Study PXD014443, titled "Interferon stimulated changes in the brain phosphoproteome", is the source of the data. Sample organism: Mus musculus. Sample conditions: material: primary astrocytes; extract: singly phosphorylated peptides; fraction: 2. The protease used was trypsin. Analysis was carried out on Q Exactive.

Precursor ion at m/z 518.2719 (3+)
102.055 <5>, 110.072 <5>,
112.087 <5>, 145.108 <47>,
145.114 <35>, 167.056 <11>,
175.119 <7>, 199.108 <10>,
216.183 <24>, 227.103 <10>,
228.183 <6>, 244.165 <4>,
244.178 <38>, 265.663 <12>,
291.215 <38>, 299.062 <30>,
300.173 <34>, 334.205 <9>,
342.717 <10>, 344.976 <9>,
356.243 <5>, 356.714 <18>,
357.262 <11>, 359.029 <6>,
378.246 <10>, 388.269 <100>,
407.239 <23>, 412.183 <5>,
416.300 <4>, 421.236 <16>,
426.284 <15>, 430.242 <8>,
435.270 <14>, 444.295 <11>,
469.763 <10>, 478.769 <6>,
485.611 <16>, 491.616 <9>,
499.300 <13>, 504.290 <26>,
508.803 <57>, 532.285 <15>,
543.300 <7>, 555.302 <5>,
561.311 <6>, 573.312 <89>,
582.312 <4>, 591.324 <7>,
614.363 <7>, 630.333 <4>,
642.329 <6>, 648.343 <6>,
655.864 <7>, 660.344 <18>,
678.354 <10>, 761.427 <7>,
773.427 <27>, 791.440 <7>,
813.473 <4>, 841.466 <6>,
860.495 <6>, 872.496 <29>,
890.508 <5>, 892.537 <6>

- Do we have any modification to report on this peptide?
  The answer is yes: an iTRAQ 4-plex tag on the N-terminus, phosphorylation on S4 and an iTRAQ 4-plex tag on K10.

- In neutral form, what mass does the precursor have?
  1551.794 Da [(m/z − 1.00728) × 3].

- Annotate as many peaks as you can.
  102.06: imm. E
112.09: imm. R-NH3
145.11: whole tag
265.66: b3²⁺
291.22: y1
300.17: b4-H3PO4²⁺
356.71: b5-H3PO4²⁺
388.27: y2
421.24: b6-H3PO4²⁺
469.76: b7-H3PO4²⁺
485.61: precursor-H3PO4³⁺
499.30: y3-H2O
614.36: y4
841.47: b6-H3PO4

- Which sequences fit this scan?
  [iTRAQ4plex]-TQRS[Phospho]LEPEPK[iTRAQ4plex] (85%); else [iTRAQ4plex]-T[Phospho]QRSLEPEPK[iTRAQ4plex] (10%)
The peaks do not settle the modification site.

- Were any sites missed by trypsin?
  Count: 1. Location: after R3.